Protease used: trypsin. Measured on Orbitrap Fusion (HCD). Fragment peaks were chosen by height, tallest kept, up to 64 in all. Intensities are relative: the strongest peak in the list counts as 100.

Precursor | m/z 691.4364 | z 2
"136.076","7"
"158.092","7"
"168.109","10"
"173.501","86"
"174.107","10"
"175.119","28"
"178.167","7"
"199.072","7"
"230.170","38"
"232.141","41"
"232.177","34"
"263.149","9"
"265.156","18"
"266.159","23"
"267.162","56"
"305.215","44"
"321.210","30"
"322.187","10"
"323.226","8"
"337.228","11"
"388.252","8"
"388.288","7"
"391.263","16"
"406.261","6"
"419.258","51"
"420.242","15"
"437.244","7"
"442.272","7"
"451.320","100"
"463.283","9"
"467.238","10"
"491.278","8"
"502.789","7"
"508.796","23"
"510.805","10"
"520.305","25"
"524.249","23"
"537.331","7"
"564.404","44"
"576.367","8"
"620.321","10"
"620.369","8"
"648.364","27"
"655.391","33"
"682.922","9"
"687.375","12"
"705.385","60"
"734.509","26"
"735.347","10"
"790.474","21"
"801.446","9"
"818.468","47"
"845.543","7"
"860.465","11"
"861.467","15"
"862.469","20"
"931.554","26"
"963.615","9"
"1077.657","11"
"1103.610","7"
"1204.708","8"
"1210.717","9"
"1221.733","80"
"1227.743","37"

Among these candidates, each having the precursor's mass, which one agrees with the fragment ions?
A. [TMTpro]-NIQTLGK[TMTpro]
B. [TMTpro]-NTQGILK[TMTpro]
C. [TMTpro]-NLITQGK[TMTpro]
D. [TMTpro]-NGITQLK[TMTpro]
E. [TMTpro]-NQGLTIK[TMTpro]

B fits best.

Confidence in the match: 99%
Fragment matches:
| m/z | ion |
|---|---|
| 451.320 | y1 |
| 564.404 | y2 |
| 734.509 | y4 |
| 963.615 | y6 |
| 419.258 | b1 |
| 520.305 | b2 |
| 648.364 | b3 |
| 705.385 | b4 |
| 818.468 | b5 |
| 931.554 | b6 |
| 845.543 | y5-NH3 |
| 687.375 | b4-H2O |
| 801.446 | b5-NH3 |
| 391.263 | a1 |
| 620.369 | a3 |
| 790.474 | a5 |
| 682.922 | precursor-NH3(2+) |
| 305.215 | tag ion |